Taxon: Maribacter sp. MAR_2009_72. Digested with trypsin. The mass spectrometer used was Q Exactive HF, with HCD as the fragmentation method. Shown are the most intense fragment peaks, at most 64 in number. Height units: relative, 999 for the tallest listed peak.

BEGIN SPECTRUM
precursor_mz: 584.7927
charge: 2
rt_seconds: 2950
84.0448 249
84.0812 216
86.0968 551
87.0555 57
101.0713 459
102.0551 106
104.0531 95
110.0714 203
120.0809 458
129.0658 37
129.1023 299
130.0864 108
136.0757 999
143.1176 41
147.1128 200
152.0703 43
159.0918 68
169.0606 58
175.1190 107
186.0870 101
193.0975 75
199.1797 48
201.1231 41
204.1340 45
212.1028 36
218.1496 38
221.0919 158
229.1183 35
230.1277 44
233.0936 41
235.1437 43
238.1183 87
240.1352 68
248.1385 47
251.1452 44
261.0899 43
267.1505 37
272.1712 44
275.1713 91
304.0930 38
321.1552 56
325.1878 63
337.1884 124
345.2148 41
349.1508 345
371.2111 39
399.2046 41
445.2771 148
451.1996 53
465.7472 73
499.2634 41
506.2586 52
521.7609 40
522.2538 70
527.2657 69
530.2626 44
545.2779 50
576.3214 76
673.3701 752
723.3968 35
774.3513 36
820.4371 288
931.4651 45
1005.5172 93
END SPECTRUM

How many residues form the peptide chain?
The peptide is 11 residues long.

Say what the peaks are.
  147.1128 y1+
  218.1496 y2+
  275.1713 y3+
  445.2771 y5+
  576.3214 y6+
  673.3701 y7+
  337.1884 y7++
  820.4371 y8+
  1005.5172 y10+
  221.0919 b2+
  349.1508 b3+
  129.1023 y1-H2O+
  130.0864 y1-NH3+
  201.1231 y2-NH3+
  931.4651 y9-NH3+
  193.0975 a2+
  321.1552 a3+
  129.0658 int(GA)
  186.0870 int(GQ)
  399.2046 int(PMGL)
  527.2657 int(PMGLGA)
  84.0448 imm. Q-NH3
  84.0812 imm. K-NH3
  86.0968 imm. L/I
  101.0713 imm. Q
  104.0531 imm. M
  120.0809 imm. F
  136.0757 imm. Y

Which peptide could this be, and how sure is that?
YGQFPMGLGAK (confidence 0.99)

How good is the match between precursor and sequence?
The calculated m/z is 584.7946, so the error is -3.3 ppm.

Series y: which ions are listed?
y1, y2, y3, y5, y6, y7, y8 and y10.

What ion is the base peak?
You are looking at imm. Y at m/z 136.0757, which corresponds to the immonium ion of tyrosine.

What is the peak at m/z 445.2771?
The signal at m/z 445.2771 corresponds to y5+, namely the last 5 residues (GLGAK), charge 1+.